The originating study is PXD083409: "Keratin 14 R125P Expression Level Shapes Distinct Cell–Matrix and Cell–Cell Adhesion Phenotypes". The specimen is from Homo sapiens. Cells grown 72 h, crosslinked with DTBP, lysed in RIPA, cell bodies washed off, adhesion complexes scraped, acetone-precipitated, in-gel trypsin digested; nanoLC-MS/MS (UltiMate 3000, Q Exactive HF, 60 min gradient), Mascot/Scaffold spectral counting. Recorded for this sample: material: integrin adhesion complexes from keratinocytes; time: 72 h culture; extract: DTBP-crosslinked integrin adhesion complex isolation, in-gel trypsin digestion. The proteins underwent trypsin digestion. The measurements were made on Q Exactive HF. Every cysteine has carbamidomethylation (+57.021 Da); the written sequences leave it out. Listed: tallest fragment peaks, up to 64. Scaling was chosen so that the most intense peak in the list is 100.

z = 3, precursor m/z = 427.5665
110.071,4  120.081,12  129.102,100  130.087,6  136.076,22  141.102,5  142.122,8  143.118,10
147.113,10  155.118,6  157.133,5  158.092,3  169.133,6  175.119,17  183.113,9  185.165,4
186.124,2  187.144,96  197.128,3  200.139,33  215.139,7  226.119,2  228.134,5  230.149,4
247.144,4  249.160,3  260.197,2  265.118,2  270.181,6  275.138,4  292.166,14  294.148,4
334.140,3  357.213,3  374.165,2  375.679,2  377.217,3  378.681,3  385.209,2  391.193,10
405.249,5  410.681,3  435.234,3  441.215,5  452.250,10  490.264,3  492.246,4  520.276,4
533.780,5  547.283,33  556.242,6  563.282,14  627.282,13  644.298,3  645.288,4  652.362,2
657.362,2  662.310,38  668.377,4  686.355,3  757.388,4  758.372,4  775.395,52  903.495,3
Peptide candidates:
#1 TIYKLN[+0.9840]GVSER [0.99]
Error: +0.4 ppm | Cleavages seen: 8 of 10 | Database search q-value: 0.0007 | From protein: Secreted frizzled-related protein 2 (SFRP2, Q96HF1) | Measured neutral mass: 1279.678 Da
Peaks accounted for: 175.119 (y1), 391.193 (y3), 490.264 (y4), 547.283 (y5), 662.310 (y6), 775.395 (y7), 903.495 (y8), 452.250 (y8++), 533.780 (y9++), 215.139 (b2), 158.092 (y1-NH3), 374.165 (y3-NH3), 644.298 (y6-H2O), 645.288 (y6-NH3), 757.388 (y7-H2O), 758.372 (y7-NH3), 197.128 (b2-H2O), 187.144 (a2), 292.166 (internal YK), 357.213 (internal KLN[+0.9840]), 385.209 (internal LN[+0.9840]GV), 405.249 (internal IYK), 520.276 (internal YKLN[+0.9840]), 136.076 (imm Y)